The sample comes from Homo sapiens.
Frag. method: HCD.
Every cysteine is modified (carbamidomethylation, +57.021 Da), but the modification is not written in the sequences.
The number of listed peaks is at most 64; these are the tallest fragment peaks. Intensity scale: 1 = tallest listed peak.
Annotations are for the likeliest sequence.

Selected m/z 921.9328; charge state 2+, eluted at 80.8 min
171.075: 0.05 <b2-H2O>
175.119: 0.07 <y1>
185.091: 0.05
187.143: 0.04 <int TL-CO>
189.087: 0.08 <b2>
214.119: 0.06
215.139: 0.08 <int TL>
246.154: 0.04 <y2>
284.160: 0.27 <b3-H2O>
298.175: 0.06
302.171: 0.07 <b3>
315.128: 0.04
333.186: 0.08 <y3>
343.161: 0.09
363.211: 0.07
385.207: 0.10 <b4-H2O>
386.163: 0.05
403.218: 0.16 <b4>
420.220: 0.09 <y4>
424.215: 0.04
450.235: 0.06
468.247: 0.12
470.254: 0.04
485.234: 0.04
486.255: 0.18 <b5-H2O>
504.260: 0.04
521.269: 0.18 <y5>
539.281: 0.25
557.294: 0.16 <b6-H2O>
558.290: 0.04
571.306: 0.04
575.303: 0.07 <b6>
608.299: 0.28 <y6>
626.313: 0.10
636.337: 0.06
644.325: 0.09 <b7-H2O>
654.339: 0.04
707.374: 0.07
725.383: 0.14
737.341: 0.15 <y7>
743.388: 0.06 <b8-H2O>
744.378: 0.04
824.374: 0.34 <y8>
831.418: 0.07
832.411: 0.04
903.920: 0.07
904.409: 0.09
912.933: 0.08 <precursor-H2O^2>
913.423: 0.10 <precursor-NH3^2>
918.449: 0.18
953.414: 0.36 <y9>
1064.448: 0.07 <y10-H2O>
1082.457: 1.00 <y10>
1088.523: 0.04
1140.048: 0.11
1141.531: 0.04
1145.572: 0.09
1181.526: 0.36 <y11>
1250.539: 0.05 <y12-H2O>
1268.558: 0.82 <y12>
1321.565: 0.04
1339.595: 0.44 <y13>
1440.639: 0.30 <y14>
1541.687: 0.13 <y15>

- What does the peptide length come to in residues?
  It has 18 residues.

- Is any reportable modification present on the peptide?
  Negative.

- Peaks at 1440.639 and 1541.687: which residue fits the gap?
  With a residue mass of 101.048, threonine (T) matches the gap of 101.048.

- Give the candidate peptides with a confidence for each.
  STLTTASVEESESTSSAR
Certainty: near certain
Close rivals: none